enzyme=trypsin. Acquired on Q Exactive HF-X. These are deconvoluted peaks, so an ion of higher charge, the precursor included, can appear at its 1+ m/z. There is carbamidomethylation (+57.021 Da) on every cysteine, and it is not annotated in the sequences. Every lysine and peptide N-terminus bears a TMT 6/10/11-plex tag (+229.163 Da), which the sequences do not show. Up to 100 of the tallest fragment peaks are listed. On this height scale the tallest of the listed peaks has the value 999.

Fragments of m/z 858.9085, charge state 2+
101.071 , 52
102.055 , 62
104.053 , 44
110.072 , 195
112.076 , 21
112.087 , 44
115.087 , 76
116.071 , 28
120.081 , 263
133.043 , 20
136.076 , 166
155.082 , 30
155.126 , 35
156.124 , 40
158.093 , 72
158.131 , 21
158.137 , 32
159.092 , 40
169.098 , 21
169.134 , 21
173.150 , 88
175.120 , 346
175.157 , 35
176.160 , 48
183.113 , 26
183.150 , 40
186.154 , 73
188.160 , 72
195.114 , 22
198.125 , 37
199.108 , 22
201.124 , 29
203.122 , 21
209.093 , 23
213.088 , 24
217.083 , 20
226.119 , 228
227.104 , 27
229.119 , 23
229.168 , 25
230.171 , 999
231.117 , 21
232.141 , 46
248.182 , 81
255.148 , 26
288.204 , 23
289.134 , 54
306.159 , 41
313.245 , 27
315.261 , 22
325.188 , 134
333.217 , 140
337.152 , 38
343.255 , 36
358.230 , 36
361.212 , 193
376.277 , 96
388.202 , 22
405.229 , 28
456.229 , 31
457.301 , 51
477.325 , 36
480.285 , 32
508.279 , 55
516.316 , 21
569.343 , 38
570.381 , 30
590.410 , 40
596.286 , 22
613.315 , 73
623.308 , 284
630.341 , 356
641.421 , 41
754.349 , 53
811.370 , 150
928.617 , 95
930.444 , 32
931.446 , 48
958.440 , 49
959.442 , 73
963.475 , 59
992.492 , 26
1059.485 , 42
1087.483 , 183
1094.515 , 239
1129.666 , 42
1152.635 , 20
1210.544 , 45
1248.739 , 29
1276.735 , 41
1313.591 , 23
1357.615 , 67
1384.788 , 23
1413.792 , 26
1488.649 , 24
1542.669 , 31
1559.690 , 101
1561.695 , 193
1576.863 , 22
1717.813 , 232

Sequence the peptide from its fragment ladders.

Neutral mass 1715.802 Da (precursor m/z 858.9085, 2+).

y series from the C-terminal end, starting value H2O + H+ (19.018):
y1 175.120: +156.102 = R
y2 306.159: +131.039 = M
y3 405.229: +99.070 = V
y5 630.341: +225.112 = possibly P + Q
y ion 963.475: +333.134 = possibly F + W, or M(+15.99) + W
y ion 1094.515: +131.040 = M
Subtract the last y ion from the whole peptide (MH+): 622.29 = a stretch that the mass alone does not identify

b ions: N-terminus first, starting mass one proton (1.007):
b1 361.212: +360.205 = M with the terminal +229.16
b2 508.279: +147.067 = F
b3 623.308: +115.029 = D
b4 754.349: +131.041 = M
b5 811.370: +57.021 = G
b6 958.440: +147.070 = F
b7 1087.483: +129.043 = E

Together the steps give MFDMGFE<gap 225.112>VMR, with each open stretch written as its mass.

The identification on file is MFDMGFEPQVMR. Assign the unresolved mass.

PQ accounts for the 225.112 gap (calc. 225.111).
Total: 1715.804 Da calculated, 1715.802 Da from the precursor.

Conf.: almost certain
Peak annotations: y1 (175.120) | y2 (306.159) | y3 (405.229) | y5 (630.341) | y8 (963.475) | y9 (1094.515) | b1 (361.212) | b2 (508.279) | b3 (623.308) | b4 (754.349) | b5 (811.370) | b6 (958.440) | b7 (1087.483) | y1-NH3 (158.093) | y2-NH3 (289.134) | y3-NH3 (388.202) | y5-NH3 (613.315) | a1 (333.217) | a2 (480.285) | a6 (930.444) | a7 (1059.485) | int PQV (325.188) | int PQVM (456.229) | immonium Q (101.071) | immonium E (102.055) | immonium M (104.053) | immonium R-NH3 (112.087) | immonium F (120.081) | tag ion (230.171)